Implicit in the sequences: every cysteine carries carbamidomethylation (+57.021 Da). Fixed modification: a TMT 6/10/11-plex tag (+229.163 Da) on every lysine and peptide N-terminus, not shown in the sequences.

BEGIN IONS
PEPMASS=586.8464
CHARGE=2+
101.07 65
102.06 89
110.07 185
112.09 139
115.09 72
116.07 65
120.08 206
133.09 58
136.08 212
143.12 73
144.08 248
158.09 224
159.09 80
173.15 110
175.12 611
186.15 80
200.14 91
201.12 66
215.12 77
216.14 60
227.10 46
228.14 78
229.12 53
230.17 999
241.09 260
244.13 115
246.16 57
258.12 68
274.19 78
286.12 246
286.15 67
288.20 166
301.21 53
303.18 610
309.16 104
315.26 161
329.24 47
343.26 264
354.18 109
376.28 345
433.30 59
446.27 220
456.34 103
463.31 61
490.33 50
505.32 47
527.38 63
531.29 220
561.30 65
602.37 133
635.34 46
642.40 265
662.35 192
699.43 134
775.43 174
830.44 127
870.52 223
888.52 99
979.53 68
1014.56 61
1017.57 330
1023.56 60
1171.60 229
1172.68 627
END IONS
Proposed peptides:
#1 ILADLDAGR 0.98
Theoretical neutral mass: 1171.6764 Da | Share of listed intensity explained: 46% | Bond coverage: 6 of 8 | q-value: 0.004 | Source protein: Aspartokinase (lysC, Q0KCA5) | Position in protein: 121-129
Interpreted peaks:
112.09: Imm-R-17
158.09: y1-17
175.12: y1
215.12: y2-17
230.17: intact tag
286.15: y3-17
303.18: y3
315.26: a1
343.26: b1
456.34: b2
527.38: b3
531.29: y5
642.40: b4
830.44: y8
870.52: b6
1172.68: precursor

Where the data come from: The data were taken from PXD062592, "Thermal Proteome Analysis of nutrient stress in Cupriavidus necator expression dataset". The sample derives from Cupriavidus necator H16. Conditions of this sample: strain: H16; material: cells. The digestion used trypsin. Acquisition was done on Q Exactive. Where isotope peaks gave a fragment's charge, it was converted to its singly charged m/z.